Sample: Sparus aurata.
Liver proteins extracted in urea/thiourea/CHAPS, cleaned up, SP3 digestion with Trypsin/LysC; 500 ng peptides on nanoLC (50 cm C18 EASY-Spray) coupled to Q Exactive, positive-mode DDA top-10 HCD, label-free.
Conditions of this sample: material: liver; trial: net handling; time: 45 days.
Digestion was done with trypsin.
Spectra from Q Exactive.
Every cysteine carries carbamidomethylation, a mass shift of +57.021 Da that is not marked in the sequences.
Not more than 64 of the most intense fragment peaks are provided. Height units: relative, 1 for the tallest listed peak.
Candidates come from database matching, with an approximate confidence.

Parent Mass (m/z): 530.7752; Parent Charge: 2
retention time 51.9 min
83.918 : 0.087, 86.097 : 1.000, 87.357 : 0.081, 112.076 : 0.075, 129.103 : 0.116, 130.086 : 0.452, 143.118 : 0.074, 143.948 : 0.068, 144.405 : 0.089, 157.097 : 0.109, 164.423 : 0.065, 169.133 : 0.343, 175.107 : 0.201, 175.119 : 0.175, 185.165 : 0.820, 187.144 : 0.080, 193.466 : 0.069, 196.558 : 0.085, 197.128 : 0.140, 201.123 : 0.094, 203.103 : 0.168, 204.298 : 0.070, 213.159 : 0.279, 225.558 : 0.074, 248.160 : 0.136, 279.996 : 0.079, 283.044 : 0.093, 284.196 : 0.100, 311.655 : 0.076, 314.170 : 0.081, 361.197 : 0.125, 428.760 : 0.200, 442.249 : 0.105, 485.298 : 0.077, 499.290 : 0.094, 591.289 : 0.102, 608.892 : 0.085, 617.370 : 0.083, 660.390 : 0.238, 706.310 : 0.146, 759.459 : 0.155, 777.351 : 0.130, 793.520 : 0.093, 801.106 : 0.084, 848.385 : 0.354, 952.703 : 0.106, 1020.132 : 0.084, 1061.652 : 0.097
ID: LVAADTEWR (almost certain, 99%)
Mods: none; Formula: C47H73N13O15; Calculated monoisotopic mass: 1059.5349 Da; Matched intensity: 42%; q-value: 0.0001; Protein match: Serine--tRNA ligase, cytoplasmic (SARS1, A0A671UBC4); Measured neutral mass: 1059.536 Da; Stretches of unproven order: L1-V2, T6-E7
Fragment annotation: 175.119 is y1, 361.197 is y2, 591.289 is y4, 706.310 is y5, 777.351 is y6, 848.385 is y7, 213.159 is b2, 284.196 is b3, 185.165 is a2, 86.097 is imm L/I